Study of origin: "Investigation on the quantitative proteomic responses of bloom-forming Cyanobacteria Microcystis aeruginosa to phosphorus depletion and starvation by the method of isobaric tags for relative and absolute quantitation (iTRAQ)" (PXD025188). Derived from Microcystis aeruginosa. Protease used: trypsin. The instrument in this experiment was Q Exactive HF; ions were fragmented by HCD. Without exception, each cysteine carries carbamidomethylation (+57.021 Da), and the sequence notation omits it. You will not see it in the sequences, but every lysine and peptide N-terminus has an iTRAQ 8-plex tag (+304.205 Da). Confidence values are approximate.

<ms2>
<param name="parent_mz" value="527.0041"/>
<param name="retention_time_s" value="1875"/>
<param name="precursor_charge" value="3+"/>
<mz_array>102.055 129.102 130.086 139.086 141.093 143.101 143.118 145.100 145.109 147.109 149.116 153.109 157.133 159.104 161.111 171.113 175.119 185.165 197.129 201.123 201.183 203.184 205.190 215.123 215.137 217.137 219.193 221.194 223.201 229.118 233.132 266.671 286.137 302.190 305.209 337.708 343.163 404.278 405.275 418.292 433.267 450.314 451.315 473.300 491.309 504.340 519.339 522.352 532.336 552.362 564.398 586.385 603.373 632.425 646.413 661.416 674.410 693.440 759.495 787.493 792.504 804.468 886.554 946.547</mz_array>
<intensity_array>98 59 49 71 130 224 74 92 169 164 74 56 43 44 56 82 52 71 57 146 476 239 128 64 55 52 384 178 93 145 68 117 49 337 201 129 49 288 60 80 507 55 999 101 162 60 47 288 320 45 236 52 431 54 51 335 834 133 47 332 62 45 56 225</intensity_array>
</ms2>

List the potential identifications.
#1 QVAALVELK	high

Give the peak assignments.
imm(E) at 102.06; whole tag at 305.21; a1 at 405.28; b1 at 433.27; y1 at 451.32; a2 at 504.34; b2 at 532.34; y2 at 564.40; b3 at 603.37; a4 at 646.41; b4 at 674.41; y3 at 693.44; a5 at 759.50; b5 at 787.49; y4 at 792.50; b6 at 886.55